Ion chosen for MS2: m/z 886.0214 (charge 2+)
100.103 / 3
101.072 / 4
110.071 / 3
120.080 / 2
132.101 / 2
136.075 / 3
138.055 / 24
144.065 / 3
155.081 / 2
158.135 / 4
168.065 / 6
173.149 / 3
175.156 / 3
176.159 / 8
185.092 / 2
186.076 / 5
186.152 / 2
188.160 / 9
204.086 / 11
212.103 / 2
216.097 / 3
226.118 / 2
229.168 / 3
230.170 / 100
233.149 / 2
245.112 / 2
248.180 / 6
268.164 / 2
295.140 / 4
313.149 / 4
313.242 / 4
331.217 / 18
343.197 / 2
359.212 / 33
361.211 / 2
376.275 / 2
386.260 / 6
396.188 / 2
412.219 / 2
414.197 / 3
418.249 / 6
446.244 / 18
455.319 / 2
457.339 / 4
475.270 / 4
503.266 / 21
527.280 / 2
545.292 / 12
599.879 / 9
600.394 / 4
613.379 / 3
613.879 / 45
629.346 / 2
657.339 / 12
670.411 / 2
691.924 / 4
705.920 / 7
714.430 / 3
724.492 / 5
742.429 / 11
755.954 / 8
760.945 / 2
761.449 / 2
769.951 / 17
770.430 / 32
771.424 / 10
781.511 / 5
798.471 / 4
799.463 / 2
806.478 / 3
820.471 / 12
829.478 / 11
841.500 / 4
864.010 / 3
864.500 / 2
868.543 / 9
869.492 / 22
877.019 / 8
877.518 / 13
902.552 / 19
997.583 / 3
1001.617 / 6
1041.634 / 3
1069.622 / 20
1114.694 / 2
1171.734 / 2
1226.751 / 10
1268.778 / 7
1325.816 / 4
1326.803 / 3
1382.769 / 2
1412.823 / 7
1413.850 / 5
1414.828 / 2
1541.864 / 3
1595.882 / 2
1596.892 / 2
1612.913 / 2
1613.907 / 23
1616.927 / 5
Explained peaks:
y(1) +L	132.101
y(2) +T	233.149
y(3) +Q	361.211
y(5) +PS	545.292
y(6) +K[+229.1629]	902.552
y(7) +V	1001.617
y(8) +L	1114.694
y(9) +G	1171.734
y(10) +P	1268.778
y(12) +SG	1412.823
b(1) +[+229.1629]-E	359.212
b(2) +S	446.244
b(3) +G	503.266
b(5) +PG	657.339
b(6) +L	770.430
b(7) +V	869.492
b(8) +K[+229.1629]	1226.751
b(8)^2	613.879
b(10)^2 +PS	705.920
b(11)^2 +Q	769.951
b(12)^2 +T	820.471
y(3)-18	343.197
y(5)-18	527.280
b(11)-18^2	760.945
a(1)	331.217
a(2)	418.249
a(3)	475.270
a(5)	629.346
a(6)	742.429
a(7)	841.500
precursor-18^2	877.019
int(GP)	155.081
int(PS)	185.092
int(GPG)	212.103
int(SQ)	216.097
int(PGL)	268.164
int(PSQ-18)	295.140
int(PSQ)	313.149
int(PSQT)	414.197
int(K[+229.1629]P)	455.319
int(K[+229.1629]PSQ)	670.411
int(PGLVK[+229.1629])	724.492
Q immonium	101.072
whole tag	230.170
b(11)-18^2+i	761.449
precursor-18^2+i	877.518
Candidate sequences:
* [+229.1629]-ESGPGLVK[+229.1629]PSQTL (confidence 0.99)
Mods: a TMT 6/10/11-plex tag on the N-terminus and a TMT 6/10/11-plex tag on K8
Share of listed intensity explained: 64%
Bond coverage: 11 of 12
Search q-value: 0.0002
Stretches of unproven order: P9-S10

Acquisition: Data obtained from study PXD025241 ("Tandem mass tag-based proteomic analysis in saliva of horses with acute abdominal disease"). The sample material stems from Equus caballus. Recorded for this sample: material: saliva; mixed conditions: acute abdominal disease and healthy horses with pooled internal standard. Proteins were proteolysed with trypsin. Source instrument: Q Exactive Plus.